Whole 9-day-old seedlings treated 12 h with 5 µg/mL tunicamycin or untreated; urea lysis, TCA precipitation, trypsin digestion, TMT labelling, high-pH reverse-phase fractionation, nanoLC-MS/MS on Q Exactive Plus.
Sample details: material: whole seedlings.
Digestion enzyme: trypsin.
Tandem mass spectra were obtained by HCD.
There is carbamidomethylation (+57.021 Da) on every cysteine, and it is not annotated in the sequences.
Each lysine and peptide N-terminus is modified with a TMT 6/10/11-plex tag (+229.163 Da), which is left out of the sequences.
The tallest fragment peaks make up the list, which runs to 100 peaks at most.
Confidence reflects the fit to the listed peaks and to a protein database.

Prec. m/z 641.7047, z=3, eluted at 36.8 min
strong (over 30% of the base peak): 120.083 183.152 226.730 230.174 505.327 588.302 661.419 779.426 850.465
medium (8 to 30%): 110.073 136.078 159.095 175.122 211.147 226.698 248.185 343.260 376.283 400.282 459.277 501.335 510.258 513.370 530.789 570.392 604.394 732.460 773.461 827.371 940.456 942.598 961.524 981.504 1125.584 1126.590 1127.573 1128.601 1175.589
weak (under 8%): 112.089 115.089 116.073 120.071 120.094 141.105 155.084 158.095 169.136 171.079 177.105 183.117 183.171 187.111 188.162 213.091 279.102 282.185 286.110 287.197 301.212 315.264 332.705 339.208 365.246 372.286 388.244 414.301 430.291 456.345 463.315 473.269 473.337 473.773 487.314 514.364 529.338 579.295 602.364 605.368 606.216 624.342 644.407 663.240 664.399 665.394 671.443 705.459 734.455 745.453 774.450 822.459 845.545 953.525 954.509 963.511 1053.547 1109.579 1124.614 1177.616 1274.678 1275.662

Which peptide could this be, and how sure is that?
{"ASIYN[Deamidated]AMPLAGVEK": "99%"}

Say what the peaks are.
376.283 y(1)
505.327 y(2)
604.394 y(3)
661.419 y(4)
732.460 y(5)
845.545 y(6)
942.598 y(7)
301.212 b(1)
388.244 b(2)
501.335 b(3)
664.399 b(4)
779.426 b(5)
850.465 b(6)
981.504 b(7)
487.314 y(2)-H2O
963.511 b(7)-H2O
473.337 a(3)
822.459 a(6)
953.525 a(7)
282.185 int. PLA
339.208 int. PLAG
136.078 imm. Y
230.174 intact tag
665.394 b(4) iso1

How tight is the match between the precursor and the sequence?
The deviation from the calculated m/z of 641.6936 is +17.3 ppm.

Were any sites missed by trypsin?
No.